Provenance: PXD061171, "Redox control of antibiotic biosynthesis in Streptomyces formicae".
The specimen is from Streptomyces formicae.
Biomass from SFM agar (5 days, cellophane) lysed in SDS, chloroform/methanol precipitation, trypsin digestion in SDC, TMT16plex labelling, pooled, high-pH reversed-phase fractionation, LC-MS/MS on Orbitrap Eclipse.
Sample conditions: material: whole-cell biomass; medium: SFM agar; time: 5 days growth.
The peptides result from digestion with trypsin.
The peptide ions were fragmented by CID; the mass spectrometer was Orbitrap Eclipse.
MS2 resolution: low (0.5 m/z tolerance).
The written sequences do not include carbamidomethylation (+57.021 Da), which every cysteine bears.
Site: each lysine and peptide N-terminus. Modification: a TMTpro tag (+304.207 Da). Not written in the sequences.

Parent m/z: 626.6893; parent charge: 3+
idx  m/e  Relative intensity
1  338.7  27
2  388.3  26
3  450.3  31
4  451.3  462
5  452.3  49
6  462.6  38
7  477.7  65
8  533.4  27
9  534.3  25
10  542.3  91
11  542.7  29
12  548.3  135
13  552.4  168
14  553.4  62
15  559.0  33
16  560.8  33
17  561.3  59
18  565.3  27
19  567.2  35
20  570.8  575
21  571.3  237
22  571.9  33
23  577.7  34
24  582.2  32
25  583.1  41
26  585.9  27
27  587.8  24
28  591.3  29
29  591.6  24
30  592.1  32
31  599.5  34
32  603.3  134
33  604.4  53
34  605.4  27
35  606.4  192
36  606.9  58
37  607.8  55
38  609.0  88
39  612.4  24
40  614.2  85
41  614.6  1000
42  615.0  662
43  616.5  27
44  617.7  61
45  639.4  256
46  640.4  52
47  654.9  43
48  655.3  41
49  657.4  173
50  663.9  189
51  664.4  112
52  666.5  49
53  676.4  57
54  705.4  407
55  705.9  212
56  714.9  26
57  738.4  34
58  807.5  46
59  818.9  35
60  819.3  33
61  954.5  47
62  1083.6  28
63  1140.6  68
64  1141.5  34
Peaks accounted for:
y1 +K: 451.3
y2 +T: 552.4
y3 +S: 639.4
y4 +V: 738.4
y9++: 657.4
b2 +LM[Oxidation]: 565.3
b4 +EL: 807.5
b5 +F: 954.5
b6 +E: 1083.6
b6++: 542.3
b7 +G: 1140.6
b7++: 570.8
b9++ +VS: 663.9
b2-NH3: 548.3
b3-H2O: 676.4
b10-H2O++: 705.4
a3: 666.5
y1 iso1: 452.3
y2 iso1: 553.4
y3 iso1: 640.4
b7 iso1: 1141.5
Possible sequences:
#1 LM[Oxidation]ELFEGVSTK: 99%
Modifications: oxidation on M2; Molecular formula: C72[13C]14H142N14[15N]4O25S; Theoretical neutral mass: 1877.0465 Da; Mass error: -0.2 ppm; Bond coverage: 8 of 10; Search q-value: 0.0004; Source protein: Methionine synthase (KY5_1460c, A0A291Q4M2); Species: Streptomyces formicae; Observed mass: 1877.046 Da